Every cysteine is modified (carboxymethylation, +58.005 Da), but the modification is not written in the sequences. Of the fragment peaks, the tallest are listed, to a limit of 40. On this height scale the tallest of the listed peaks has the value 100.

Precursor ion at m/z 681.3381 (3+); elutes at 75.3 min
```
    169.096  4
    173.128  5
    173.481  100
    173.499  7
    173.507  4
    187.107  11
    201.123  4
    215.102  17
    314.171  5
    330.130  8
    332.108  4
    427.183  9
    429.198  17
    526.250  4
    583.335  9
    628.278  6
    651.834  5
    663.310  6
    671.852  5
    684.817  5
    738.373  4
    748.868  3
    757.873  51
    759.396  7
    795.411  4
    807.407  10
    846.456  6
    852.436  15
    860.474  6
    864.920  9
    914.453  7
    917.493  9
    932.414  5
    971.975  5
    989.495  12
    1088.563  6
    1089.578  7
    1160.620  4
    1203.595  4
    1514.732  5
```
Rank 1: VDVDVPDVDVHGPDWHLK
Conf.: very high
Modifications: none
Calculated mass: 2040.9905 Da
Precursor mass error: +1.0 ppm
Share of listed intensity explained: 54%
Backbone bonds with an ion: 12 of 17
Order not shown by the fragments: P6-D7, P13-D14, W15-K18
Peak annotations:
m/z 583.335: y4
m/z 795.411: y6
m/z 852.436: y7
m/z 989.495: y8
m/z 1088.563: y9
m/z 1203.595: y10
m/z 651.834: y11²⁺
m/z 1514.732: y13
m/z 757.873: y13²⁺
m/z 807.407: y14²⁺
m/z 864.920: y15²⁺
m/z 914.453: y16²⁺
m/z 971.975: y17²⁺
m/z 215.102: b2
m/z 314.171: b3
m/z 429.198: b4
m/z 748.868: y13-H2O²⁺
m/z 187.107: a2
m/z 330.130: int. DVD
m/z 427.183: int. DVPD
m/z 526.250: int. PDVDV
m/z 663.310: int. PDVDVH

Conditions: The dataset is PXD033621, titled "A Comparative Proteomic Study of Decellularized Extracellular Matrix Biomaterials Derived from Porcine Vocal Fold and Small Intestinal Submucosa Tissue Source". Organism(s): Sus scrofa. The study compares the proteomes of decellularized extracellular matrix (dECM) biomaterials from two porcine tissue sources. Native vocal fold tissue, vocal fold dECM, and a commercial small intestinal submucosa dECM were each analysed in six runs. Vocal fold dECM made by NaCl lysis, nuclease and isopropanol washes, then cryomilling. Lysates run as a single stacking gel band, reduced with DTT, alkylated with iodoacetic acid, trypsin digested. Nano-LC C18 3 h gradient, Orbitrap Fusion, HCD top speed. Sample details: material: vocal fold; treatment: native (not decellularized). Peptides were produced with trypsin as the protease. Acquired on Orbitrap Fusion.